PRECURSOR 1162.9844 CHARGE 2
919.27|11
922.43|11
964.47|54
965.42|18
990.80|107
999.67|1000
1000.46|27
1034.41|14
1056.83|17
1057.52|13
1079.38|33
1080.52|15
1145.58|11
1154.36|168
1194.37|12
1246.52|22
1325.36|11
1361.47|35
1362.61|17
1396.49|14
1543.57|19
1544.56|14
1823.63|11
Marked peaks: 964.47 -> y7; 1079.38 -> y8; 999.67 -> y16++; 1000.46 -> b9; 1246.52 -> b11; 1361.47 -> b12; 990.80 -> y16-H2O++ or y16-NH3++; 965.42 -> y7 M+1; 1080.52 -> y8 M+1; 1362.61 -> b12 M+1
Best hit: IVDPGHYFAMDDHYMENDR (99%)
Modified residues: none
Elemental formula: C101H141N27O33S2
Calculated monoisotopic mass: 2323.9627 Da
Precursor error: -3.6 ppm
Bond coverage: 4 of 18
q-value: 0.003
Protein match: Reflectin-like protein B1 (D3UA45)
Position in protein: 78-96
Neutral mass: 2323.954 Da
Order not shown by the fragments: I1-D3, P4-A9, M10-D11, H13-R19

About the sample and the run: The material is from Doryteuthis pealeii. Sample details: extract: SDS-PAGE in-gel tryptic digest. The proteins underwent trypsin digestion. Note that the data were acquired on LTQ Orbitrap with CID fragmentation. Low-resolution MS/MS; allow 0.5 m/z on fragment masses.